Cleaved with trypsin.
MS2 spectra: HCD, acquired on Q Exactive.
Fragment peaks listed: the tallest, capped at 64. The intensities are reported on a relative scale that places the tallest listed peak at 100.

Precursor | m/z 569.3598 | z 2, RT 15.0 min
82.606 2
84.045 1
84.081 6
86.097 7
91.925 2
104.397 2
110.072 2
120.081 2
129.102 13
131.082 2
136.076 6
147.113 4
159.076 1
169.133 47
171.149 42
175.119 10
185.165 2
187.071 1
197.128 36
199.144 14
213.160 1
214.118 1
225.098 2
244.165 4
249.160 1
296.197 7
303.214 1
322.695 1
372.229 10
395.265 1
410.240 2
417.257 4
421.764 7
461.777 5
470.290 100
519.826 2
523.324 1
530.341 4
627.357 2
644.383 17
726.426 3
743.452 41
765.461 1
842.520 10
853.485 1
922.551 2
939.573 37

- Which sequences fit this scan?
  VVPVVNLNKR 0.99

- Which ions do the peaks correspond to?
  175.119 is y1, 303.214 is y2, 417.257 is y3, 530.341 is y4, 644.383 is y5, 322.695 is y5^2, 743.452 is y6, 372.229 is y6^2, 842.520 is y7, 421.764 is y7^2, 939.573 is y8, 470.290 is y8^2, 519.826 is y9^2, 199.144 is b2, 296.197 is b3, 395.265 is b4, 627.357 is y5-NH3, 726.426 is y6-NH3, 922.551 is y8-NH3, 461.777 is y8-NH3^2, 171.149 is a2, 169.133 is int. VP-CO, 197.128 is int. VP, 214.118 is int. VN, 410.240 is int. PVVN, 523.324 is int. PVVNL, 84.081 is K-NH3 immonium, 86.097 is L/I immonium